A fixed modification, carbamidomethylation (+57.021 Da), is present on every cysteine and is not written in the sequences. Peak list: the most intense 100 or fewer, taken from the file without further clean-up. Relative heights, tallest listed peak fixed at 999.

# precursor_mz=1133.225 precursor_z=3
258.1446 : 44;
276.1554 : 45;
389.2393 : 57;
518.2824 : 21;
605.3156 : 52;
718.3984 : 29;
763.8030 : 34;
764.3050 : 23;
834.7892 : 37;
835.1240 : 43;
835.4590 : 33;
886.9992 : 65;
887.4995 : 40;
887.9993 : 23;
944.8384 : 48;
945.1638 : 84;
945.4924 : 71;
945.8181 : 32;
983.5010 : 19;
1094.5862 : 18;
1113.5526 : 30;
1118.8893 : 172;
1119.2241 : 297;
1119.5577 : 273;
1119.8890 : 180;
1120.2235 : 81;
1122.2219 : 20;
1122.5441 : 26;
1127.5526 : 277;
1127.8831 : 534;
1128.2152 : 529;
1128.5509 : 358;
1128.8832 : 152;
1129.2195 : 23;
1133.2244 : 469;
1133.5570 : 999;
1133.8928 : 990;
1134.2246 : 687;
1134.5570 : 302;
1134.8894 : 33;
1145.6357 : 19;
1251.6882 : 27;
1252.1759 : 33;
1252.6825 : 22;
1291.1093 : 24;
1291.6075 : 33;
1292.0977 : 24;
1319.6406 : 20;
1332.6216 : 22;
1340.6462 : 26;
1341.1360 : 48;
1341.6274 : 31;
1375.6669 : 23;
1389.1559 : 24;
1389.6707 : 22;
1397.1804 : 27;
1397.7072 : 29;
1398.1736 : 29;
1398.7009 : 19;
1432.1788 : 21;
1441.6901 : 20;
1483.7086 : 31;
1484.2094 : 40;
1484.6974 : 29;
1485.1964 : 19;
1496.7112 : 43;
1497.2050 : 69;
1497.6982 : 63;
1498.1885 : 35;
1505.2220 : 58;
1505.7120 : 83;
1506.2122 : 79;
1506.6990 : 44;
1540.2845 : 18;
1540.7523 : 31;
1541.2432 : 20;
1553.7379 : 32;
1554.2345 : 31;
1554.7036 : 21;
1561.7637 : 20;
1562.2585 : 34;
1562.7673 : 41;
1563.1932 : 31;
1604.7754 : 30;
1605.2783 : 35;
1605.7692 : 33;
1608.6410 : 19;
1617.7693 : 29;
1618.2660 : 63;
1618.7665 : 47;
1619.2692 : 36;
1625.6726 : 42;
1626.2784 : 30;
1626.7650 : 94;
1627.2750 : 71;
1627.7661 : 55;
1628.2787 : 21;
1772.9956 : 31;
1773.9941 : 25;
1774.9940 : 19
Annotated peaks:
276.1554  y2 +EK
389.2393  y3 +L
518.2824  y4 +E
605.3156  y5 +S
718.3984  y6 +L
1094.5862  y9 +YNV
1772.9956  y15
886.9992  y15^2
1251.6882  y21^2
983.5010  y25^3
763.8030  b12^2
1625.6726  b13 +V
1291.1093  b21^2
1340.6462  b22^2 +V
1397.1804  b23^2 +L
1505.2220  b25^2 +SE
1561.7637  b26^2 +L
1626.2784  b27^2 +E
258.1446  y2-H2O
1608.6410  b13-NH3
1432.1788  b24-NH3^2
1496.7112  b25-NH3^2
1617.7693  b27-NH3^2
1127.5526  p-NH3^3
1133.2244  p^3
764.3050  b12^2 M+1
887.4995  y15^2 M+1
887.9993  y15^2 M+2
1127.8831  p-NH3^3 M+1
1128.2152  p-NH3^3 M+2
1128.5509  p-NH3^3 M+3
1133.5570  p^3 M+1
1133.8928  p^3 M+2
1134.2246  p^3 M+3
1291.6075  b21^2 M+1
1497.2050  b25-NH3^2 M+1
1497.6982  b25-NH3^2 M+2
1498.1885  b25-NH3^2 M+3
1505.7120  b25^2 M+1
1506.2122  b25^2 M+2
1562.2585  b26^2 M+1
1562.7673  b26^2 M+2
1618.2660  b27-NH3^2 M+1
1618.7665  b27-NH3^2 M+2
1619.2692  b27-NH3^2 M+3
1773.9941  y15 M+1
1774.9940  y15 M+2
Candidate sequences:
- (+42.01)-MFEDSEDSCRNLVPVQRVVYNVLSELEK (0.99)
Chemical formula: C146H233N39O50S2
Calculated mass: 3396.6330 Da
Bonds covered: 12 of 27
From protein: Nuclear body protein SP140-like protein (SP140L, Q9H930)
Protein's organism: Homo sapiens
Observed mass: 3396.653 Da
Stretches of unproven order: M1-E3, D4-D7, S8-L12, P14-V19, Y20-N21

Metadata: Source organism: Homo sapiens. The sample was digested using trypsin. The method of fragmentation was HCD.